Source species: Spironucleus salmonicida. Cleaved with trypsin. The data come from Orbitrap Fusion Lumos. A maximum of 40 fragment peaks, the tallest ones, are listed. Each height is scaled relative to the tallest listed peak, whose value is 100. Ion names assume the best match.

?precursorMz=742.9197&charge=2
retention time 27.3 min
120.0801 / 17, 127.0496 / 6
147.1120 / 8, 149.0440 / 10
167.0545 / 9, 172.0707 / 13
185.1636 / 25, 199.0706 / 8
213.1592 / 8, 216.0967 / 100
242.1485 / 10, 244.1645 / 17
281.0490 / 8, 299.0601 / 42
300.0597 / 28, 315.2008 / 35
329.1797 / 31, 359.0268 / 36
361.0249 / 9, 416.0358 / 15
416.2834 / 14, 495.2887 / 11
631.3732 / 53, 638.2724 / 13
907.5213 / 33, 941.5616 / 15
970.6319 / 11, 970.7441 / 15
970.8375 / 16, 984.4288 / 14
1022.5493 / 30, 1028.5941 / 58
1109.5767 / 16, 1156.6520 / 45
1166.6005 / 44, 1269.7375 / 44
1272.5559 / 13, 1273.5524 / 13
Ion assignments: {"147.1120": "y_1 +K", "244.1645": "y_2 +P", "315.2008": "y_3 +A", "941.5616": "y_9", "1028.5941": "y_10 +S", "1156.6520": "y_11 +Q", "1269.7375": "y_12 +L", "216.0967": "b_2 +SQ", "329.1797": "b_3 +L", "199.0706": "b_2-NH3", "242.1485": "int QL"}
What it could be: {"SQLQSDATILIAPK": "very high"}
Modified residues: none; Chemical formula: C65H113N17O22; Theoretical neutral mass: 1483.8246 Da; Explained intensity: 42%; Source protein: Dynein intermediate chain (SS50377_10278, V6LYL8); Residues: 442-455; Order not shown by the fragments: S1-Q2, D6-I11